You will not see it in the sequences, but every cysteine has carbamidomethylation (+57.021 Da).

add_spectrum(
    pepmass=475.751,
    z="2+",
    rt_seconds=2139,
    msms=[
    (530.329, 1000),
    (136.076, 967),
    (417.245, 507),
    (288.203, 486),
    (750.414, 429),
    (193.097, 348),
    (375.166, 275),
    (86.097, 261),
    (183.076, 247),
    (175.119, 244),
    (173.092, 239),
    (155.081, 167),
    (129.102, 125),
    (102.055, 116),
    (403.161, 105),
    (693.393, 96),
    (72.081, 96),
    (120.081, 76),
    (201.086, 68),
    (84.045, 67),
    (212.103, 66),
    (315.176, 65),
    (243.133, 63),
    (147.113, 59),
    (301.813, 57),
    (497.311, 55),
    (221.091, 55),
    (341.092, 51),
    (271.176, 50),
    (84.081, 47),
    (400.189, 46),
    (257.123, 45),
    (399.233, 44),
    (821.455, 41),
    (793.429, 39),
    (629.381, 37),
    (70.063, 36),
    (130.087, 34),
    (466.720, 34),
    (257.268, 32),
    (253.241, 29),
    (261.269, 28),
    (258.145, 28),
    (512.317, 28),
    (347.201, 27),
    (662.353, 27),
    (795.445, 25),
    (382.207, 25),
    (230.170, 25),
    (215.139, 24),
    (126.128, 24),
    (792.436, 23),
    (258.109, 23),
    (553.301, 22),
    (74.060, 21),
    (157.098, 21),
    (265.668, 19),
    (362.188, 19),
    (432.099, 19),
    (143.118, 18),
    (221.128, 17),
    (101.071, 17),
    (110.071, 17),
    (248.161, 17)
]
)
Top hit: EAGYLELR
Reliability: near certain, 99%
Lower-ranked matches: none in contention
Theoretical neutral mass: 949.4869 Da | Explained intensity: 75% | Bonds covered: 7 of 7 | Protein match: P-loop containing nucleoside triphosphate hydrolase protein (SMACR_08099, A0A8S8ZKT5) | Position in protein: 177-184 | Specificity: one end was not made by the enzyme
Labelled peaks:
ion	m/z
E-H2O immonium	84.05
L/I immonium	86.10
a1	102.06
Y immonium	136.08
a2	173.09
y1	175.12
b2-H2O	183.08
int. GY-CO	193.10
b2	201.09
int. LE-CO	215.14
int. GY	221.09
int. LE	243.13
b3	258.11
y4 2+	265.67
y2-NH3	271.18
y2	288.20
y5 2+	347.20
y3-H2O	399.23
b4-H2O	403.16
y3	417.25
y4-H2O	512.32
y4	530.33
y5	693.39
y6	750.41
y7	821.46

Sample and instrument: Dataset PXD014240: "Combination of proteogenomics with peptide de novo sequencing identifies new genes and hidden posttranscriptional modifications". The sample was obtained from Sordaria macrospora. Sample conditions: strain: R19027 (wild type); genotype: wild type; genome: PRJNA391581; material: mycelium; time: 7 days; medium: BMM liquid medium; method: trypsin digestion, pH 8. Enzymatic digestion was performed using trypsin.